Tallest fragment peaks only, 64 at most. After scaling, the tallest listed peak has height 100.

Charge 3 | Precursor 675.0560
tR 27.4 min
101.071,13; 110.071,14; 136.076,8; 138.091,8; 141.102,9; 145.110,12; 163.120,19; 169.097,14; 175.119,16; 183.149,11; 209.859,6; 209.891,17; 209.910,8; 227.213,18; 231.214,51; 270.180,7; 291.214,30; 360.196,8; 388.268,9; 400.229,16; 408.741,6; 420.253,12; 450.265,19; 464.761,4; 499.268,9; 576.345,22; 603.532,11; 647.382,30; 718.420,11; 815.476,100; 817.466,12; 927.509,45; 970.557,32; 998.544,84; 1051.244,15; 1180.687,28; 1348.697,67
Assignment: (+144.10)-REGLQAQAPIPAAGVEK(+144.10)
Assignment confidence: almost certain
Mods: an iTRAQ 4-plex tag on the N-terminus and an iTRAQ 4-plex tag on K17; Elemental formula: C83[13C]6H151N25[15N]2O26; Monoisotopic mass: 2022.1466 Da; Precursor error: -0.2 ppm; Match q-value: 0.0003; Observed mass: 2022.146 Da; Residues whose order the peaks leave open: R1-A6, P9-I10, G14-V15
Annotation: 815.48: y7, 998.54: b8, 927.51: b7, 970.56: a8, 291.21: y1, 647.38: y5, 576.35: y4, 400.23: b6 2+, 169.10: internal-AP, 101.07: immonium Q, 145.11: tag ion, 420.25: y2, 718.42: y6, 141.10: internal-AP-CO

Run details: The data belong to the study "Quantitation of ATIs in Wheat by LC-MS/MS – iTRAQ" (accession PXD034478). Organisms in this study: Triticum aestivum and Triticum turgidum subsp. durum. Amylase/trypsin inhibitors (ATIs) were silenced in common wheat (Bobwhite, by RNAi) and durum wheat (Svevo, by CRISPR-Cas9 editing), and controls and silenced lines were compared by several LC-MS/MS quantitation approaches. In this iTRAQ dataset each durum or common wheat repetition combined the control cultivar (two channels) and one silenced line (two channels) in a 4-plex, fractionated into 12 high-pH fractions. Sample details: material: wholemeal flour (grain); extract: total extractable protein (50% 1-propanol, Tris-HCl, DTT), tryptic peptides; itraq mix: control cultivar (114, 116) and ATI-silenced line (115, 117). Protein digestion was performed with trypsin. Data were collected on Q Exactive HF.